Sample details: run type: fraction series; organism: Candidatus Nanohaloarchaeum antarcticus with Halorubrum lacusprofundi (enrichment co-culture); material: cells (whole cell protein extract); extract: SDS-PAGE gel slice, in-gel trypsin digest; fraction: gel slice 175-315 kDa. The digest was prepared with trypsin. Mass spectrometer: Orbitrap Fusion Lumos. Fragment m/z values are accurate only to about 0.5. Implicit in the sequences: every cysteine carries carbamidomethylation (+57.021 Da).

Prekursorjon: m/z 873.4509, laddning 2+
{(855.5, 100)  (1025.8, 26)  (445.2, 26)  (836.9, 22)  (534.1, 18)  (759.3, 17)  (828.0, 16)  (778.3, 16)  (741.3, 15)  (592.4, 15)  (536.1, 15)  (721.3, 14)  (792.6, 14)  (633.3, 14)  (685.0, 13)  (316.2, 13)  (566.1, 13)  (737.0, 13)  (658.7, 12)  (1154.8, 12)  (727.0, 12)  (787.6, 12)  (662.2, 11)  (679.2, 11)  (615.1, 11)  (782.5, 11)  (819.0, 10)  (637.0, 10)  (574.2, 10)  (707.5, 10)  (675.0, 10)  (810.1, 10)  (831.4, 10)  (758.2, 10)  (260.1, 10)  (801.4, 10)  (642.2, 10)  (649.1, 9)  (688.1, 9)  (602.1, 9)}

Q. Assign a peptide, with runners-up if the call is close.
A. {"(ac)-SADEFEGLPGAAVSLLK": "99%"}

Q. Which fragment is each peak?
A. y2 = 260.1 | b3 = 316.2 | b4 = 445.2 | b5-H2O = 574.2 | b6 = 721.3 | b7 = 778.3 | y9 = 855.5 | y11 = 1025.8 | y12 = 1154.8

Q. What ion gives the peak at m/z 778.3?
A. m/z 778.3, ion b7, the first 7 residues (SADEFEG), charge 1+.

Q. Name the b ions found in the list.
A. b3, b4, b6 and b7.